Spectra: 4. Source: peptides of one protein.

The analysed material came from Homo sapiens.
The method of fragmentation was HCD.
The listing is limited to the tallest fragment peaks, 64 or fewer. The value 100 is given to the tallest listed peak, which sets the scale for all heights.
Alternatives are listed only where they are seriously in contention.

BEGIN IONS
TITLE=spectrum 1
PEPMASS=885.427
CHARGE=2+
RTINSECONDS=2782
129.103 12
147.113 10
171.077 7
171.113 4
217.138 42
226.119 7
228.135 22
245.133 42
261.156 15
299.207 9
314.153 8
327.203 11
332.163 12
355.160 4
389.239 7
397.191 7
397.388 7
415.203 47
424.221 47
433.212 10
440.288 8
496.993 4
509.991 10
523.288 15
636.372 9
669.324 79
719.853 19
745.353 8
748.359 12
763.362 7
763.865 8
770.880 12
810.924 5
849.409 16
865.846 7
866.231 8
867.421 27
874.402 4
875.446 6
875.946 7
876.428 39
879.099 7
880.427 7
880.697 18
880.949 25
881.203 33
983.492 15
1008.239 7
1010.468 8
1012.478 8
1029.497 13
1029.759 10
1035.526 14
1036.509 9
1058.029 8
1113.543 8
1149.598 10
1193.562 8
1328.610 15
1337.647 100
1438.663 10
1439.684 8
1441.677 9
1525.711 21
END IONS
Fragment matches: 147.113 y_1 | 261.156 y_2 | 424.221 y_3 | 523.288 y_4 | 636.372 y_5 | 983.492 y_8 | 1337.647 y_11 | 669.324 y_11^2 | 719.853 y_12^2 | 1525.711 y_13 | 763.362 y_13^2 | 245.133 b_2 | 332.163 b_3 | 433.212 b_4 | 874.402 b_8 | 129.103 y_1-18 | 314.153 b_3-18 | 415.203 b_4-18 | 1328.610 b_12-18 | 217.138 a_2 | 876.428 parent-18^2 | 226.119 internal PQ | 355.160 internal PQE | 763.865 y_13^2 M+1
Call: MLSTPQESMELVYNK
Estimated confidence: 99%
Could also be: nothing close

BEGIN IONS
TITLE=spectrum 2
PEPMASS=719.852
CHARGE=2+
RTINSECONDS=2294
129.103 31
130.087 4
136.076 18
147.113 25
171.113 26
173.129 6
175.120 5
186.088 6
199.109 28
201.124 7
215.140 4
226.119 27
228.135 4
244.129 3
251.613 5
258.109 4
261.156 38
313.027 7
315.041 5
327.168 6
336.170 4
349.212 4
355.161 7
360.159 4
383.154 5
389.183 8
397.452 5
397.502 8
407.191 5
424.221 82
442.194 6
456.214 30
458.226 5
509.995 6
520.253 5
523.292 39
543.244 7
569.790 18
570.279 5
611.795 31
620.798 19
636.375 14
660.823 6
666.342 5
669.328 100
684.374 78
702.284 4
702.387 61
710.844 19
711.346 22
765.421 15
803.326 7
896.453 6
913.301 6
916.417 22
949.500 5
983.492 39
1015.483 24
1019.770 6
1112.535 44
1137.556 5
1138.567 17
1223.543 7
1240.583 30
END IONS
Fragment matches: 147.113 y_1 | 261.156 y_2 | 424.221 y_3 | 523.292 y_4 | 636.375 y_5 | 765.421 y_6 | 896.453 y_7 | 983.492 y_8 | 1112.535 y_9 | 1240.583 y_10 | 620.798 y_10^2 | 669.328 y_11^2 | 199.109 b_2 | 327.168 b_3 | 456.214 b_4 | 543.244 b_5 | 803.326 b_7 | 916.417 b_8 | 1015.483 b_9 | 129.103 y_1-18 | 130.087 y_1-17 | 244.129 y_2-17 | 407.191 y_3-17 | 611.795 y_10-18^2 | 171.113 a_2 | 710.844 parent-18^2 | 226.119 internal PQ | 258.109 internal QE | 355.161 internal PQE | 442.194 internal PQES | 702.284 internal PQESME | 136.076 immonium Y | 711.346 parent-18^2 M+1
Call: TPQESMELVYNK
Estimated confidence: 99%
Could also be: nothing close

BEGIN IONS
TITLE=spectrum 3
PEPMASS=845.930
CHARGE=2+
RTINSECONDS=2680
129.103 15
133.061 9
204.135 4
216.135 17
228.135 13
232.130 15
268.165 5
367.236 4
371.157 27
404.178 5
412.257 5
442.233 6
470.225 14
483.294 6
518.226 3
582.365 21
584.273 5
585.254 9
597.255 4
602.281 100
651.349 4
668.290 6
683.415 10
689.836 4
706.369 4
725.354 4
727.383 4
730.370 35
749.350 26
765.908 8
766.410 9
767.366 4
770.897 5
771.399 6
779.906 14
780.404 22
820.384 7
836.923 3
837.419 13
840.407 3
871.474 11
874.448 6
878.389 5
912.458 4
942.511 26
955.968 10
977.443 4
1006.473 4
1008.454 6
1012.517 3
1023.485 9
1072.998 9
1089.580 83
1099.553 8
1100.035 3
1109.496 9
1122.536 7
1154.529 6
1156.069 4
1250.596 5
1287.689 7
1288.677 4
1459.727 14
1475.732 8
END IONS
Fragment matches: 133.061 y_1 | 232.130 y_2 | 404.178 y_4 | 602.281 y_6 | 749.350 y_7 | 820.384 y_8 | 1008.454 y_10 | 1109.496 y_11 | 1475.732 y_15 | 216.135 b_2 | 412.257 b_4 | 483.294 b_5 | 582.365 b_6 | 683.415 b_7 | 871.474 b_9 | 942.511 b_10 | 1089.580 b_11 | 1287.689 b_13 | 1459.727 b_15 | 730.370 b_15^2 | 779.906 b_16^2 | 584.273 y_6-18 | 585.254 y_6-17 | 770.897 b_16-18^2 | 771.399 b_16-17^2 | 836.923 parent-18^2 | 837.419 parent-17^2 | 268.165 internal PVA | 367.236 internal PVAV | 371.157 internal PTGD | 470.225 internal PTGDV | 780.404 b_16^2 M+1
Call: SKPVAVTGMAFPTGDVN
Estimated confidence: 99%
Could also be: nothing close

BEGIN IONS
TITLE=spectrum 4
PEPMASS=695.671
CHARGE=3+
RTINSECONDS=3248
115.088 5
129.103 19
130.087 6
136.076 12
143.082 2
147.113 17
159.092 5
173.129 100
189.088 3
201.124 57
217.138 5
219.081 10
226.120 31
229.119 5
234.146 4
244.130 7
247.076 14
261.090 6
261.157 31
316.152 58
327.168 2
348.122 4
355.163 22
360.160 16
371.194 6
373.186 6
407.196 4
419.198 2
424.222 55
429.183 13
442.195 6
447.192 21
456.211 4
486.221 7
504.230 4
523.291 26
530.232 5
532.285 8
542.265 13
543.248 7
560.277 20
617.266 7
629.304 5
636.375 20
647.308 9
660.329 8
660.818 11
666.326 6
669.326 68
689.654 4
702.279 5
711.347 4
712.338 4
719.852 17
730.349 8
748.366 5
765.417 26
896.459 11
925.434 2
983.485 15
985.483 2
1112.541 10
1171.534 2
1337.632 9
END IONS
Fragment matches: 147.113 y_1 | 261.157 y_2 | 424.222 y_3 | 523.291 y_4 | 636.375 y_5 | 765.417 y_6 | 896.459 y_7 | 983.485 y_8 | 1112.541 y_9 | 669.326 y_11^2 | 719.852 y_12^2 | 201.124 b_2 | 316.152 b_3 | 447.192 b_4 | 560.277 b_5 | 647.308 b_6 | 748.366 b_7 | 129.103 y_1-18 | 130.087 y_1-17 | 244.130 y_2-17 | 407.196 y_3-17 | 660.818 y_11-17^2 | 429.183 b_4-18 | 542.265 b_5-18 | 629.304 b_6-18 | 730.349 b_7-18 | 1171.534 b_11-18 | 173.129 a_2 | 419.198 a_4 | 532.285 a_5 | 189.088 internal ST | 219.081 internal SM | 226.120 internal PQ | 229.119 internal LD | 247.076 internal DM | 261.090 internal ME | 327.168 internal TPQ | 348.122 internal ESM | 355.163 internal PQE | 360.160 internal LDM | 442.195 internal PQES | 456.211 internal TPQE | 702.279 internal PQESME | 136.076 immonium Y
Call: SLDMLSTPQESMELVYNK
Estimated confidence: 99%
Could also be: nothing close

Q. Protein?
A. Cytoplasmic dynein 1 intermediate chain 1 (DYNC1I1, O14576).

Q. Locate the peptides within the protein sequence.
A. SLDMLSTPQESMELVYNK (419-436), MLSTPQESMELVYNK (422-436), TPQESMELVYNK (425-436), SKPVAVTGMAFPTGDVN (437-453).

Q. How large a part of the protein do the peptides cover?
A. 35 of 645 amino acid residues (5%).